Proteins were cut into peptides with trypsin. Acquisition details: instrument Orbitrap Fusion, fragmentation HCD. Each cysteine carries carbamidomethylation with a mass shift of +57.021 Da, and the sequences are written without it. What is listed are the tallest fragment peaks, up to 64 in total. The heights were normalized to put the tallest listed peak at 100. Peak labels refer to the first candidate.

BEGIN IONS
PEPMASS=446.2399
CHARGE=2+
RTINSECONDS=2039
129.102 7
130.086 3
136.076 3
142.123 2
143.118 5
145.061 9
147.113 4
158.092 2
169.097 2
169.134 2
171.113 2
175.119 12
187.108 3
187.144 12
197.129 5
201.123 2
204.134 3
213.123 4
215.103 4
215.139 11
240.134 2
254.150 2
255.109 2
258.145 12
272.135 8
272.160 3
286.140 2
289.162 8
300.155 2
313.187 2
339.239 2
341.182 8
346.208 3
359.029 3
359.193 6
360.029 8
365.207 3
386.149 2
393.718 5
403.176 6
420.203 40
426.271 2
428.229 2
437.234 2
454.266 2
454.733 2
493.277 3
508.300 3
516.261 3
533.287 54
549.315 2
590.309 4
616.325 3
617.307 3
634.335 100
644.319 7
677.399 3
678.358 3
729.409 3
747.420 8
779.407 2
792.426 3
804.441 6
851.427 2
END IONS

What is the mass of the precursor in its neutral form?
Neutral mass = 2 × (m/z − 1.00728) = 890.465 Da.

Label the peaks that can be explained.
mz,ion
634.34,y(5)
533.29,y(4)
420.20,y(3)
187.14,int. LT-CO
175.12,y(1)
258.15,b(3)
215.14,int. LT
145.06,b(2)
747.42,y(6)
289.16,y(2)
341.18,b(4)-H2O
272.14,y(2)-NH3
359.19,b(4)
403.18,y(3)-NH3
804.44,y(7)
393.72,y(7)-H2O++
197.13,int. LT-H2O
143.12,int. GL-CO
616.33,y(5)-H2O
365.21,y(6)-H2O++
617.31,y(5)-NH3
272.16,int. GLT
729.41,y(6)-H2O
516.26,y(4)-NH3
437.23,p-H2O++
240.13,b(3)-H2O
254.15,int. GLT-H2O
171.11,int. GL
158.09,y(1)-NH3
454.27,b(5)-H2O

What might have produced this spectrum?
SGLTLMNR (confidence 99%)